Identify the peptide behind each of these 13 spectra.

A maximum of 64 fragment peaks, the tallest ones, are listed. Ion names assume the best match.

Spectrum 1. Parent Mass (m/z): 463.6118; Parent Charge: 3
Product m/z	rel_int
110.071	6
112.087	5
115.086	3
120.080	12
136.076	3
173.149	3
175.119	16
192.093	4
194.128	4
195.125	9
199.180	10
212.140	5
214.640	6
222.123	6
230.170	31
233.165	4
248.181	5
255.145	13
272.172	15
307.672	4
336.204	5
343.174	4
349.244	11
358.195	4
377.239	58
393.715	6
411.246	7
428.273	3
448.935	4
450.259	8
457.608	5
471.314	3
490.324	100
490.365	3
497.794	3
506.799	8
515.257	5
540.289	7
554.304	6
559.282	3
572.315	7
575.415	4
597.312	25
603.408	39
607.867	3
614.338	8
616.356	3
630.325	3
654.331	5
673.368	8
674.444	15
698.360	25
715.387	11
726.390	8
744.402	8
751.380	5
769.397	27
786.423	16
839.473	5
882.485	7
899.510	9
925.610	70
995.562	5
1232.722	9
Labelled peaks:
- y1, 175.119
- y2, 272.172
- y3, 428.273
- y3^2+, 214.640
- y5, 614.338
- y5^2+, 307.672
- y6, 715.387
- y6^2+, 358.195
- y7, 786.423
- y7^2+, 393.715
- y8, 899.510
- y8^2+, 450.259
- y9^2+, 506.799
- b1, 377.239
- b2, 490.324
- b3, 603.408
- b4, 674.444
- y2-NH3, 255.145
- y3-NH3, 411.246
- y4-NH3, 540.289
- y5-NH3, 597.312
- y6-NH3, 698.360
- y7-NH3, 769.397
- y8-NH3, 882.485
- y9-NH3, 995.562
- y9-H2O^2+, 497.794
- a1, 349.244
- a3, 575.415
- parent-H2O^3+, 457.608
- GER internal, 343.174
- R-NH3 immonium, 112.087
- F immonium, 120.080
- intact tag, 230.170
Top hit: (tmt)-FLIATGERPR, 0.99

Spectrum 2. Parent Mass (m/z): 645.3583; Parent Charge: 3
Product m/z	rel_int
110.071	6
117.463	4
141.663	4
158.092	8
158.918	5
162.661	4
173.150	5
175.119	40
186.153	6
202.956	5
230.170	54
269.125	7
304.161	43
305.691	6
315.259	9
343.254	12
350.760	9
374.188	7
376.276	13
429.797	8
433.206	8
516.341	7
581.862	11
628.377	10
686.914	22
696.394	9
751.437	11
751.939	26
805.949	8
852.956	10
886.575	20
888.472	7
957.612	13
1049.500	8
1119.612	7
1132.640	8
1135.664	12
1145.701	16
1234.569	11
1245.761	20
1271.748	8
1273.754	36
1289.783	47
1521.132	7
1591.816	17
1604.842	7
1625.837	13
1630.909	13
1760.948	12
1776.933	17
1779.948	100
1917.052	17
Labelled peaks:
- y1, 175.119
- y2, 304.161
- y3, 433.206
- y11, 1234.569
- y12, 1591.816
- b1, 343.254
- b2^2+, 350.760
- b4, 886.575
- b5, 957.612
- b7, 1145.701
- b8, 1273.754
- b9^2+, 686.914
- b10^2+, 751.437
- b11, 1630.909
- y1-NH3, 158.092
- b8-H2O^2+, 628.377
- a1, 315.259
- a8, 1245.761
- intact tag, 230.170
Top hit: (tmt)-IK(tmt)GEATSQVEEER, 0.99

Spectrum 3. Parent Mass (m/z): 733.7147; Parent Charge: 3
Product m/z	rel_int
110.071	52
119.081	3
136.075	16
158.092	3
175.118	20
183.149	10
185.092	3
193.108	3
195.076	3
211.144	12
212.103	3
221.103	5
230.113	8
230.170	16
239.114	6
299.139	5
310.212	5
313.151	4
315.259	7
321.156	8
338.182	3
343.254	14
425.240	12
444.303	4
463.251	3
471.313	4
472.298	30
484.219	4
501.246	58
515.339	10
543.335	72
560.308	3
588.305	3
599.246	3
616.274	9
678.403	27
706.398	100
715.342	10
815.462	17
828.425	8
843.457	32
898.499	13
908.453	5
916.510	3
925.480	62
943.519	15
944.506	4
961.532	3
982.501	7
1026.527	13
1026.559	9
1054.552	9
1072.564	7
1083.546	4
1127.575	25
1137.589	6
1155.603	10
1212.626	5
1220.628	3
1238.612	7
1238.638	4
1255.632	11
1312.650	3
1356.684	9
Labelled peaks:
- y1, 175.118
- y2, 338.182
- y3, 501.246
- y4, 616.274
- y5, 715.342
- y6, 828.425
- y7, 925.480
- y8, 1026.527
- y9, 1127.575
- y10, 1255.632
- y11, 1356.684
- b1, 343.254
- b2, 472.298
- b3, 543.335
- b4, 706.398
- b5, 843.457
- b6, 944.506
- b7, 1072.564
- y1-NH3, 158.092
- y2-NH3, 321.156
- y3-NH3, 484.219
- y4-NH3, 599.246
- y7-NH3, 908.453
- y10-NH3, 1238.612
- b7-H2O, 1054.552
- b8-H2O, 1155.603
- a1, 315.259
- a2, 444.303
- a3, 515.339
- a4, 678.403
- a5, 815.462
- a6, 916.510
- PL-CO internal, 183.149
- PL internal, 211.144
- TQ-H2O internal, 212.103
- HT-H2O internal, 221.103
- TQ internal, 230.113
- HT internal, 239.114
- PLV internal, 310.212
- PLVD internal, 425.240
- PLVDY internal, 588.305
- H immonium, 110.071
- Y immonium, 136.075
- intact tag, 230.170
Top hit: (tmt)-LEAYHTQTTPLVDYYR, 0.99

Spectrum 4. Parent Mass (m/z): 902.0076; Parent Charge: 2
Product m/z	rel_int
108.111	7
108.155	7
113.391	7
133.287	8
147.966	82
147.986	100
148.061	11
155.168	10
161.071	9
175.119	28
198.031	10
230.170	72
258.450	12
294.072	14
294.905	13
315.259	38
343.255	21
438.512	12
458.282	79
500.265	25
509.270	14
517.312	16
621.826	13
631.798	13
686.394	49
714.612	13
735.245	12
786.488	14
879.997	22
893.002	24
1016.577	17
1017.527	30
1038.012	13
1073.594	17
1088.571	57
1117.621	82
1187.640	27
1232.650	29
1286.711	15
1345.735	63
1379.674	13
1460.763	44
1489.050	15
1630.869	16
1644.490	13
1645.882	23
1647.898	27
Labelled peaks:
- y1, 175.119
- y5, 517.312
- y8, 786.488
- y10, 1016.577
- y11, 1117.621
- y12, 1232.650
- y13, 1345.735
- y14, 1460.763
- b1, 343.255
- b2, 458.282
- b4, 686.394
- b7, 1017.527
- b8, 1088.571
- b9, 1187.640
- b10, 1286.711
- a1, 315.259
- parent-H2O^2+, 893.002
- intact tag, 230.170
Top hit: (tmt)-LDLDTTEAVVTGIAR, 0.99

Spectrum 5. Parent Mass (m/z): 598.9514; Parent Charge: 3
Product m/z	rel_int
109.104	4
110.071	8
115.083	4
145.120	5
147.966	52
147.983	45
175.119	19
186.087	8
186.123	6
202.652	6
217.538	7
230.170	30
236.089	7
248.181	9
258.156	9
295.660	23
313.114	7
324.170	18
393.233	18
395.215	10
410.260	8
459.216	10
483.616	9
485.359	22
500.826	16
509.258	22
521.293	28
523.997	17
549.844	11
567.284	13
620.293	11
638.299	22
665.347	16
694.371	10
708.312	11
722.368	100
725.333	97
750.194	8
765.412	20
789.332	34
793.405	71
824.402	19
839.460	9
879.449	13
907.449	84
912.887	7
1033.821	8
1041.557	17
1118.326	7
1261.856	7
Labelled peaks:
- y1, 175.119
- y3, 459.216
- y6, 789.332
- b1, 393.233
- b2, 521.293
- b4, 665.347
- b5, 722.368
- b6, 793.405
- b7, 907.449
- y2-CH4SO, 258.156
- y3-CH4SO, 395.215
- y4-CH4SO, 509.258
- y5-CH4SO, 638.299
- y6-CH4SO, 725.333
- y7-CH4SO, 824.402
- a5, 694.371
- a6, 765.412
- a7, 879.449
- GGA internal, 186.087
- H immonium, 110.071
- intact tag, 230.170
Top hit: (tmt)-YQSGGANVSENHM(ox)R, 0.99

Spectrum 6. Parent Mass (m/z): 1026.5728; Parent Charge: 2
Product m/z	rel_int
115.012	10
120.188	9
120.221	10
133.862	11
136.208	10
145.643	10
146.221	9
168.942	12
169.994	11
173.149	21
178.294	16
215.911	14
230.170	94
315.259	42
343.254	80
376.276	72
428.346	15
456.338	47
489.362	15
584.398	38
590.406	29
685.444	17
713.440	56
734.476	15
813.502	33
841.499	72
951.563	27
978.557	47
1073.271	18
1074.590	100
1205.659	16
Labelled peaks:
- y1, 376.276
- y2, 489.362
- y3, 590.406
- y7, 1074.590
- b1, 343.254
- b2, 456.338
- b3, 584.398
- b4, 713.440
- b5, 841.499
- b6, 978.557
- a1, 315.259
- a2, 428.346
- a4, 685.444
- a5, 813.502
- intact tag, 230.170
Top hit: (tmt)-LIQEQHPEEETIK(tmt), 0.99

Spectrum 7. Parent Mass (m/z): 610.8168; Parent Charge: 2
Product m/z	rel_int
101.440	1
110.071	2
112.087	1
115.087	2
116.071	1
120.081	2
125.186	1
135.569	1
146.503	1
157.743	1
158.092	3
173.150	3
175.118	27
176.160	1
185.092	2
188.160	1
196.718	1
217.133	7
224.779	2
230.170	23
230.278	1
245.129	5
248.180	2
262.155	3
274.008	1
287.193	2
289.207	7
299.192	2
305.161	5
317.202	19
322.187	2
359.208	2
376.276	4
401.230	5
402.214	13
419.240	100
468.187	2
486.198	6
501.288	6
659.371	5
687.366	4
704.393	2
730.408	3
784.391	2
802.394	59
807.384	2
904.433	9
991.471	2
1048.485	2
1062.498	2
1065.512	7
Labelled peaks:
- y1, 175.118
- y2, 322.187
- y3, 419.240
- y6, 807.384
- y7, 904.433
- b1, 317.202
- b3, 501.288
- b4, 687.366
- b5, 802.394
- y1-NH3, 158.092
- y2-NH3, 305.161
- y3-H2O, 401.230
- y3-NH3, 402.214
- b5-H2O, 784.391
- a1, 289.207
- a4, 659.371
- PS internal, 185.092
- PF-CO internal, 217.133
- PF internal, 245.129
- PSWD internal, 486.198
- R-NH3 immonium, 112.087
- F immonium, 120.081
- intact tag, 230.170
Top hit: (tmt)-SPSWDPFR, 0.99

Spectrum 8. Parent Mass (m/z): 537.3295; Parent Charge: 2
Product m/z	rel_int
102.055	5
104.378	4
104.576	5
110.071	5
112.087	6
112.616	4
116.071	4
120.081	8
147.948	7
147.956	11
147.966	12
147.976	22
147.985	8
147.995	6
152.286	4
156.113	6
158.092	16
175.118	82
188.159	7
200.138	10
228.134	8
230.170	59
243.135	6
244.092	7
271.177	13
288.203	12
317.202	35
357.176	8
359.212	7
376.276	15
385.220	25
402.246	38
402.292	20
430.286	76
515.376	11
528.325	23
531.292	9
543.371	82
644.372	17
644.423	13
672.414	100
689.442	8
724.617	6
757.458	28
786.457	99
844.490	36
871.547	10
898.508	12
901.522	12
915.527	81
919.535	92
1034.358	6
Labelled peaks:
- y1, 175.118
- y2, 288.203
- y3, 402.246
- y4, 531.292
- y5, 644.372
- y6, 757.458
- b1, 317.202
- b2, 430.286
- b3, 543.371
- b4, 672.414
- b5, 786.457
- y1-NH3, 158.092
- y2-NH3, 271.177
- y3-NH3, 385.220
- a2, 402.292
- a3, 515.376
- a4, 644.423
- parent-H2O^2+, 528.325
- NL-CO internal, 200.138
- NL internal, 228.134
- IE internal, 243.135
- EN internal, 244.092
- IEN internal, 357.176
- E immonium, 102.055
- R-NH3 immonium, 112.087
- intact tag, 230.170
Top hit: (tmt)-SIIENLR, 0.98

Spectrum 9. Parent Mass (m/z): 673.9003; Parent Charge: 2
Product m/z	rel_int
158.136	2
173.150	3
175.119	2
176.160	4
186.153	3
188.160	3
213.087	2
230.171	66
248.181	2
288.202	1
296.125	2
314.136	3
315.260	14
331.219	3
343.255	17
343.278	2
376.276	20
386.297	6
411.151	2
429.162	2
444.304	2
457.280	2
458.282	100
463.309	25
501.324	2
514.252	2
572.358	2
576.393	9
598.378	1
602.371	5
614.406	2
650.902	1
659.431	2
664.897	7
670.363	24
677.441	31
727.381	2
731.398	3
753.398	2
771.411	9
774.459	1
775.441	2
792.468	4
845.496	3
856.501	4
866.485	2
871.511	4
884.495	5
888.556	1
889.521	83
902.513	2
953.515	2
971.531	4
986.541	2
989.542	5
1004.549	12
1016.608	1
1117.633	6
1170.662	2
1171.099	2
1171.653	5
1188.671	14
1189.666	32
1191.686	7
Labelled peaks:
- y1, 376.276
- y2, 463.309
- y3, 576.393
- y4, 677.441
- y5, 792.468
- y6, 889.521
- y7, 1004.549
- b1, 343.255
- b2, 458.282
- b4, 670.363
- b5, 771.411
- b6, 884.495
- b7, 971.531
- y4-H2O, 659.431
- y5-H2O, 774.459
- y5-NH3, 775.441
- y6-H2O, 871.511
- y7-H2O, 986.541
- b5-H2O, 753.398
- b6-H2O, 866.485
- b7-H2O, 953.515
- a1, 315.260
- a6, 856.501
- parent-H2O^2+, 664.897
- DP internal, 213.087
- PDT-H2O internal, 296.125
- PDT internal, 314.136
- DPDT internal, 429.162
- PDTIS internal, 514.252
- intact tag, 230.171
Top hit: (tmt)-LDPDTISK(tmt), 0.99

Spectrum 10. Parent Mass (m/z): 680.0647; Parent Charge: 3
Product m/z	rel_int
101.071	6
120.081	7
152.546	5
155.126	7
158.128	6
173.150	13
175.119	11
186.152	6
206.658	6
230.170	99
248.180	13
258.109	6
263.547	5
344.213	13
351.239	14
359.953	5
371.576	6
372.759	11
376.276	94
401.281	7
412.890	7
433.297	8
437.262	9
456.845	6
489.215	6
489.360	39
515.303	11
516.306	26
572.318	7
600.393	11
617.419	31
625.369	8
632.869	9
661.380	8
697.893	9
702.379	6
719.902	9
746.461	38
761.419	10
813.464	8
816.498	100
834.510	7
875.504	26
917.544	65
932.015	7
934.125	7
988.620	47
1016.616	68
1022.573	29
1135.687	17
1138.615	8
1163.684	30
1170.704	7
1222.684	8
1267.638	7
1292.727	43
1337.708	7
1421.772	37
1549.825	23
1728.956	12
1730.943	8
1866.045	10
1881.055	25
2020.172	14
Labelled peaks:
- y1, 376.276
- y2, 489.360
- y3, 617.419
- y4, 746.461
- y5, 875.504
- y6, 1022.573
- y8, 1222.684
- y9, 1337.708
- b1, 344.213
- b2^2+, 351.239
- b3, 816.498
- b4, 917.544
- b5, 1016.616
- b6, 1163.684
- b7, 1292.727
- b8, 1421.772
- b9, 1549.825
- y3-NH3, 600.393
- b8-H2O^2+, 702.379
- a5, 988.620
- a6, 1135.687
- EQ internal, 258.109
- Q immonium, 101.071
- F immonium, 120.081
- intact tag, 230.170
Top hit: (tmt)-NK(tmt)DTVFEEQIK(tmt), 0.99

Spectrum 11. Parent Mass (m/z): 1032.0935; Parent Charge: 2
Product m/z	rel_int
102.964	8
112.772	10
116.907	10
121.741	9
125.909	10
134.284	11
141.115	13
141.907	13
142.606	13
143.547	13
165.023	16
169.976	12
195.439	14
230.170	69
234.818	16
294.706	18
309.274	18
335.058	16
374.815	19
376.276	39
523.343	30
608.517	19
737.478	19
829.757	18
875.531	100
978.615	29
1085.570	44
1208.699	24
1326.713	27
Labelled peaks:
- y1, 376.276
- y2, 523.343
- y4, 737.478
- y6, 978.615
- y8, 1208.699
- y11^2+, 875.531
- b8, 1085.570
- b10, 1326.713
- intact tag, 230.170
Top hit: (ac)-AAEPSK(tmt)TEIQTLFK(tmt), 0.90

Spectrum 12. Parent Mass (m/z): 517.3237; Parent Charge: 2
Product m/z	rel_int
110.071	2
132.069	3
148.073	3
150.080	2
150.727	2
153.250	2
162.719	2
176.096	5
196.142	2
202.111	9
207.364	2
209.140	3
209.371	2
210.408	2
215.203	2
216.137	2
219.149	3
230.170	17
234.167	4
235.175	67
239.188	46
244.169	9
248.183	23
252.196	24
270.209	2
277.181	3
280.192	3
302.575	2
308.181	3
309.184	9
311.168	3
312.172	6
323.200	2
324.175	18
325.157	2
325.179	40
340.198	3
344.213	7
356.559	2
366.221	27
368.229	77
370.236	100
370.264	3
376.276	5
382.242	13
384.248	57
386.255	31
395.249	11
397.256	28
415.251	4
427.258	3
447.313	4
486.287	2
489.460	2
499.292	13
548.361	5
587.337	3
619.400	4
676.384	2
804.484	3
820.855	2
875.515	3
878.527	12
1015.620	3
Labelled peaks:
- y1, 376.276
- y2, 447.313
- y3, 548.361
- y4, 619.400
- b2, 344.213
- b3, 415.251
- b4, 486.287
- b5, 587.337
- intact tag, 230.170
Top hit: (tmt)-GGAATAK(tmt), 0.90

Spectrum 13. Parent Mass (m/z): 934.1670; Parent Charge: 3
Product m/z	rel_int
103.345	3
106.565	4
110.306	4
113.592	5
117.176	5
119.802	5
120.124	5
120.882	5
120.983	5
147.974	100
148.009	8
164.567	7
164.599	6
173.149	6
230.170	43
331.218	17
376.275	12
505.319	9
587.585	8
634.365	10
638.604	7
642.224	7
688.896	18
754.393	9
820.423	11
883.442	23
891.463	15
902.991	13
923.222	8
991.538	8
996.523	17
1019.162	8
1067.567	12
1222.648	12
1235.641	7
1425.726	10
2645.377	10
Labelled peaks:
- y1, 376.275
- y2, 505.319
- y3, 634.365
- y5, 820.423
- y6, 891.463
- y8^2+, 688.896
- y12^2+, 902.991
- y17^2+, 1235.641
- b1, 331.218
- b4, 754.393
- b5, 883.442
- b6, 996.523
- b7, 1067.567
- intact tag, 230.170
Top hit: (tmt)-TFFEELAIEDK(tmt)QAGEEEK(tmt), 0.99

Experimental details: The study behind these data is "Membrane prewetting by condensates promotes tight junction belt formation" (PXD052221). The sample originates from Canis lupus familiaris. Digested with trypsin. Which instrument? Orbitrap Fusion Lumos.